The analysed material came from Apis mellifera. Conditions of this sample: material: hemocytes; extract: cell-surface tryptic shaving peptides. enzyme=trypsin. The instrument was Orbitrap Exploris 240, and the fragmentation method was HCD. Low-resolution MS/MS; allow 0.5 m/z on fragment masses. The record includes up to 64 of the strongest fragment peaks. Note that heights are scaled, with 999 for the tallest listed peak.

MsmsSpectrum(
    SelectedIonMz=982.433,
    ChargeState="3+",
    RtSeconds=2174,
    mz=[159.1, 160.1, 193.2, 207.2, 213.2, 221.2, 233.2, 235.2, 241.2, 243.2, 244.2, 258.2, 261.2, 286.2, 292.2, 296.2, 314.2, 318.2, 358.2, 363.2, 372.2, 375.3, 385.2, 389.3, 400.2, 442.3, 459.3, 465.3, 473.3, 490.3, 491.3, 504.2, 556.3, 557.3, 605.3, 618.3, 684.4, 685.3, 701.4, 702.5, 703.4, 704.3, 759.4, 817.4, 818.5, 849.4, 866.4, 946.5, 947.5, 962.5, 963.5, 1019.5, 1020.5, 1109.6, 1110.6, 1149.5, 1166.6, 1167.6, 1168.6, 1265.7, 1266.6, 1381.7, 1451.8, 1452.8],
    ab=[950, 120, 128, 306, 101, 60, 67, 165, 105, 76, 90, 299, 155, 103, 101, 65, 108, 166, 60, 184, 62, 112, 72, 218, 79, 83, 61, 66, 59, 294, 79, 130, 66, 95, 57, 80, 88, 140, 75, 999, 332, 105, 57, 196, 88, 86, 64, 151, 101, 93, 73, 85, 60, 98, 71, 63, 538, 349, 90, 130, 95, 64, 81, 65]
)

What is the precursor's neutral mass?
2944.277 Da = 3 × (m/z − 1.00728).

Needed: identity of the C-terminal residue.
Lysine (K).

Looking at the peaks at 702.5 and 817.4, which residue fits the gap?
The residue mass of aspartate (D) is 115.0, which matches the gap of 114.9.

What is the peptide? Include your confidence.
{"AYQPYNENTGADGIWVGYEDPDTAGNK": 0.99}

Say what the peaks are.
* 261.2 = y2
* 318.2 = y3
* 389.3 = y4
* 490.3 = y5
* 702.5 = y7
* 817.4 = y8
* 946.5 = y9
* 1109.6 = y10
* 1166.6 = y11
* 1265.7 = y12
* 1451.8 = y13
* 235.2 = b2
* 363.2 = b3
* 866.4 = b7
* 1381.7 = b13
* 243.2 = y2-H2O
* 244.2 = y2-NH3
* 372.2 = y4-NH3
* 473.3 = y5-NH3
* 684.4 = y7-H2O
* 685.3 = y7-NH3
* 1149.5 = y11-NH3
* 442.3 = b4-H2O
* 849.4 = b7-NH3
* 962.5 = b8-H2O
* 207.2 = a2
* 159.1 = immonium W
* 491.3 = y5 iso1
* 703.4 = y7 iso1
* 818.5 = y8 iso1
* 947.5 = y9 iso1
* 1167.6 = y11 iso1
* 1266.6 = y12 iso1
* 1452.8 = y13 iso1

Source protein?
Chitinase-like protein EN03 isoform X1 (LOC413324, A0A7M7IRR6), residues 377 to 403.